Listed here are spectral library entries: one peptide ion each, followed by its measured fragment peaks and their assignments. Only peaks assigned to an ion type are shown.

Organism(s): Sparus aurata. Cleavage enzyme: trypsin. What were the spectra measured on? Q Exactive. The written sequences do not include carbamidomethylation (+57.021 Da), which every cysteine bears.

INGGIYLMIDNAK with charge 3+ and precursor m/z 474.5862
1) 104.053:5834 "immonium M"
2) 129.102:3029 "y1-H2O"
3) 130.086:1561 "y1-NH3"
4) 136.075:9999 "immonium Y"
5) 143.117:1880 "internal-GI-CO"
6) 147.112:2534 "y1"
7) 171.112:502 "internal-GI"
8) 172.071:1567 "internal-NG"
9) 200.139:904 "a2"
10) 201.123:638 "y2-NH3"
11) 217.136:2422 "internal-LM-CO"
12) 218.149:1427 "y2"
13) 228.133:1673 "b2"
14) 229.092:3593 "internal-NGG"
15) 229.117:670 "internal-ID"
16) 230.076:1368 "internal-DN"
17) 245.131:868 "internal-LM"
18) 249.159:1341 "internal-IY-CO"
19) 257.160:326 "a3"
20) 277.153:997 "internal-IY"
21) 285.155:357 "b3"
22) 301.112:795 "internal-DNA"
23) 314.181:929 "y3-H2O"
24) 315.165:1095 "y3-NH3"
25) 324.165:505 "b4-H2O"
26) 325.149:2846 "b4-NH3"
27) 332.192:3225 "y3"
28) 342.176:3977 "b4"
29) 343.160:1168 "internal-IDN"
30) 346.175:493 "y6^2"
31) 360.158:425 "internal-MID"
32) 391.195:798 "internal-GGIY"
33) 414.196:749 "internal-IDNA"
34) 427.264:901 "a5"
35) 430.192:894 "y4-NH3"
36) 438.232:915 "b5-NH3"
37) 447.218:5522 "y4"
38) 455.259:901 "b5"
39) 543.276:333 "y5-NH3"
40) 560.301:6967 "y5"
41) 590.327:734 "a6"
42) 600.311:345 "b6-H2O"
43) 601.295:1315 "b6-NH3"
44) 618.322:957 "b6"
45) 691.341:6664 "y6"
46) 804.426:1522 "y7"
47) 967.491:547 "y8"
Estimated confidence: 99%